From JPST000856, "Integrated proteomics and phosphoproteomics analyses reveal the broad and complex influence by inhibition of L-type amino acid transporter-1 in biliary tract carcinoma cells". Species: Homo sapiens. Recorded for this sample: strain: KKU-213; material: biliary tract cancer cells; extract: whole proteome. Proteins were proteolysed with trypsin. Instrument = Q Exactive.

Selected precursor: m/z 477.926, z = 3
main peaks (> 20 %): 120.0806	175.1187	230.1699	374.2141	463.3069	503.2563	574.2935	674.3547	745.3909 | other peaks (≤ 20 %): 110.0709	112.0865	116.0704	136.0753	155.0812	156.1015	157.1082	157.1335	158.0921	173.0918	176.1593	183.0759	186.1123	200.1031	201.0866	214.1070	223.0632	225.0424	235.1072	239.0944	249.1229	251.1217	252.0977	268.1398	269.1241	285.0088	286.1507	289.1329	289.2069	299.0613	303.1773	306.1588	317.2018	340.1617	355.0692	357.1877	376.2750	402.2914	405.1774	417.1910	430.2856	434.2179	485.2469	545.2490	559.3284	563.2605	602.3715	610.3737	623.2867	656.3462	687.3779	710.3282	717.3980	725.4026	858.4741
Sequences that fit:
- [TMT6plex]-SLEDALAEAQR, 99%
Formula: C57[13C]4H103N16[15N]O22 | Calculated mass: 1430.7568 Da | Share of listed intensity explained: 59% | Cleavages seen: 10 of 10 | Protein's organism: Homo sapiens | Measured neutral mass: 1430.756 Da
Peaks accounted for: 112.09 is imm R-NH3, 157.11 is y(1)-H2O, 158.09 is y(1)-NH3, 173.09 is int(AE-CO), 175.12 is y(1), 183.08 is int(AE-H2O), 200.10 is int(AQ), 201.09 is int(AE), 230.17 is intact tag, 286.15 is y(2)-NH3, 289.21 is a(1), 303.18 is y(2), 317.20 is b(1), 357.19 is y(3)-NH3, 374.21 is y(3), 402.29 is a(2), 430.29 is b(2), 485.25 is y(4)-H2O, 503.26 is y(4), 559.33 is b(3), 574.29 is y(5), 656.35 is b(4)-H2O, 674.35 is b(4), 687.38 is y(6), 717.40 is a(5), 745.39 is b(5), 858.47 is b(6)